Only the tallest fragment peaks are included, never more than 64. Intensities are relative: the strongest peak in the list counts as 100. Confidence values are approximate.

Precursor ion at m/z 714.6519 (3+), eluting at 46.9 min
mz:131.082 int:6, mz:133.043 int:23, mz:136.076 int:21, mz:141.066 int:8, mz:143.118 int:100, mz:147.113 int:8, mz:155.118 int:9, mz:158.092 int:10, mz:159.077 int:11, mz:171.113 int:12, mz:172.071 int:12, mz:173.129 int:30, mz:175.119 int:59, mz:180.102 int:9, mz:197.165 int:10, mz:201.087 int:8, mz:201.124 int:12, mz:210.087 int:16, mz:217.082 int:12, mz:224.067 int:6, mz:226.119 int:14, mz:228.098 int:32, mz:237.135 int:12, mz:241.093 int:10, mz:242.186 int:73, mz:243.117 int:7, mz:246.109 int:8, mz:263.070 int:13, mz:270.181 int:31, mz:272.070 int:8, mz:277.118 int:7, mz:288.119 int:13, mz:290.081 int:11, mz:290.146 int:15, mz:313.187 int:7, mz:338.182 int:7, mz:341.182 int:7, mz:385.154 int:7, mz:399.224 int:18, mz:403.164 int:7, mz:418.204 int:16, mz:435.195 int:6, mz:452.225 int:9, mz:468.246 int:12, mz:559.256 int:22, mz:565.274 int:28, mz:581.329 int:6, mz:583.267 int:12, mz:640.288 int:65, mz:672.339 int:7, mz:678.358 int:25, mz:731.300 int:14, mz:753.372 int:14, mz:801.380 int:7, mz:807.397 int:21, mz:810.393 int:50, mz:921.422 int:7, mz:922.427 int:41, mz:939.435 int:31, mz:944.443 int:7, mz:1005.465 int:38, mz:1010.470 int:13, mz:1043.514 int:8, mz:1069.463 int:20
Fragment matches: y1 at 175.119, y2 at 338.182, y3 at 452.225, y4 at 583.267, y5 at 640.288, y6 at 753.372, y7 at 810.393, y8 at 939.435, y9 at 1010.470, b1 at 171.113, b2 at 270.181, b3 at 399.224, b4 at 559.256, b5 at 672.339, b6 at 801.380, y1-NH3 at 158.092, y3-NH3 at 435.195, y8-H2O at 921.422, a1 at 143.118, a2 at 242.186, internal-GN at 172.071, internal-AE at 201.087, internal-EC(cam)-H2O at 272.070, internal-EC(cam) at 290.081, internal-EC(cam)L-H2O at 385.154, internal-EC(cam)L at 403.164, imm C(cam) at 133.043, imm Y at 136.076
Match: (cam)-LVEC(cam)LEGNC(cam)AEGLGMNYR, probability 0.90
Mods: carbamidomethylation on the N-terminus, carbamidomethylation on C4 and carbamidomethylation on C9 | Molecular formula: C87H140N26O31S3 | Monoisotopic mass: 2140.9340 Da | Precursor error: -0.1 ppm | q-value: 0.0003 | Precursor neutral mass: 2140.934 Da | Order not shown by the fragments: G7-C9

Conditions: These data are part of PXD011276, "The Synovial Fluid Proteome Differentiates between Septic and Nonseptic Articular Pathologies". The sample is from Equus caballus. Sample details: material: synovial fluid; health: healthy; collection: post mortem, abattoir; extract: ProteoMiner low-abundance protein enrichment, on-bead tryptic digest. The enzyme used for digestion was trypsin. MS instrument: Q Exactive.